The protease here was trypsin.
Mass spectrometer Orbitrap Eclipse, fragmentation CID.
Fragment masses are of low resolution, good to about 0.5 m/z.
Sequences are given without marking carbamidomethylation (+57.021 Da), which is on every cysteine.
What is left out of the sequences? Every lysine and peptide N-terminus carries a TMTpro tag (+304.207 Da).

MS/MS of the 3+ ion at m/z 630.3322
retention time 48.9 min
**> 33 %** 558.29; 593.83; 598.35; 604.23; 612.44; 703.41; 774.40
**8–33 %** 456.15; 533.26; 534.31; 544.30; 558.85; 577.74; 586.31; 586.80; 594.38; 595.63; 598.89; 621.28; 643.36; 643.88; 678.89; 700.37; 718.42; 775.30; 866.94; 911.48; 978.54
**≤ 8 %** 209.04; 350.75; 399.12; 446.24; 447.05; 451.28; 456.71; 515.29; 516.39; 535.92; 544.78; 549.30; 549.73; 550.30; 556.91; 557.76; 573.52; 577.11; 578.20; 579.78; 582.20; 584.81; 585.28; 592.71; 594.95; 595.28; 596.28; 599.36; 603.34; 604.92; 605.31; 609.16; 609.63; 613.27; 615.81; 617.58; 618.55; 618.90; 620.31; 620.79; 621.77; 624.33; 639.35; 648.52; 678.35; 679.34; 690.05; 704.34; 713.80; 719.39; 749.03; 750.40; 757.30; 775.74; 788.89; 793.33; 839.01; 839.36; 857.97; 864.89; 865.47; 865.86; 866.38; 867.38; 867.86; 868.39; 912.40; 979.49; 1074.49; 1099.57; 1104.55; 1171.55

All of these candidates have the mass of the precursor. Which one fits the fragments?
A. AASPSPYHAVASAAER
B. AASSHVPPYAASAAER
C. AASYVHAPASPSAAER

Option A.

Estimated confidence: 0.99
Assigned peaks: 593.83 -> b9²⁺; 774.40 -> y8; 604.23 -> y6; 703.41 -> y7; 558.29 -> b8²⁺; 978.54 -> b7; 456.15 -> y9²⁺; 718.42 -> b5; 586.31 -> y11²⁺ or y6-H2O; 533.26 -> y5; 643.36 -> b10²⁺; 911.48 -> y9; 775.30 -> y8+i; 621.28 -> y12-NH3²⁺ or y12-H2O²⁺; 577.74 -> y11-NH3²⁺ or y11-H2O²⁺; 700.37 -> b5-H2O; 857.97 -> b15²⁺; 979.49 -> b7+i; 704.34 -> y7+i; 1074.49 -> y10; 1171.55 -> y11; 678.35 -> y13²⁺; 446.24 -> y4; 719.39 -> b5+i; 912.40 -> y9+i; 515.29 -> y5-H2O